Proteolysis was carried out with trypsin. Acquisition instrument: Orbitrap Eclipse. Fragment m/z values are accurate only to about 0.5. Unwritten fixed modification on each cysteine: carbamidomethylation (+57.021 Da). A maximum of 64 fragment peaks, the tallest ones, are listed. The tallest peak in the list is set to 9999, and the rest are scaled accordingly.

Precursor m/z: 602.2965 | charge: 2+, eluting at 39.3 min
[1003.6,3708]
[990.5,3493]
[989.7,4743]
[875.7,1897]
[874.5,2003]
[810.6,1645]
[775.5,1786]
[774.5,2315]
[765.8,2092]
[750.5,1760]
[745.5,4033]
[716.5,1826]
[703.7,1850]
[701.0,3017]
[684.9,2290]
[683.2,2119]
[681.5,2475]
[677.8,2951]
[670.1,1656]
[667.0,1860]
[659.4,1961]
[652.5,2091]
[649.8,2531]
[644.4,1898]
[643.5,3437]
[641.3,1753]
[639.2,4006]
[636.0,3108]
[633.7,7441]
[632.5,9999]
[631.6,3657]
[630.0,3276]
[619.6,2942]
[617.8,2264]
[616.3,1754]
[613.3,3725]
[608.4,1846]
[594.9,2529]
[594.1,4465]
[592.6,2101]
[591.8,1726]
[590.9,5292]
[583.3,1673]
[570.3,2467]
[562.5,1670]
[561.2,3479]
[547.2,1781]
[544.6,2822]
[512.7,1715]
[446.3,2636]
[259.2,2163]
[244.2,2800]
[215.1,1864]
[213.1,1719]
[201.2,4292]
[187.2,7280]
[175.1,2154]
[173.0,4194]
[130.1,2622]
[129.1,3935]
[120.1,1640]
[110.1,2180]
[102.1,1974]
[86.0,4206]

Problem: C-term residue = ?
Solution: That is arginine (R).

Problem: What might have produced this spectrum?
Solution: AEEELADLSAR
Est. probability: 99%
Alternative assignments: none

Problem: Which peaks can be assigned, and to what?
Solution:
m/z 86.0: imm L/I
m/z 173.0: a2
m/z 175.1: y1
m/z 201.2: b2
m/z 446.3: y4
m/z 561.2: y5
m/z 632.5: y6
m/z 643.5: b6
m/z 644.4: b6 isotope
m/z 745.5: y7
m/z 874.5: y8
m/z 1003.6: y9

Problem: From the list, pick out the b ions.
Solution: b2 and b6.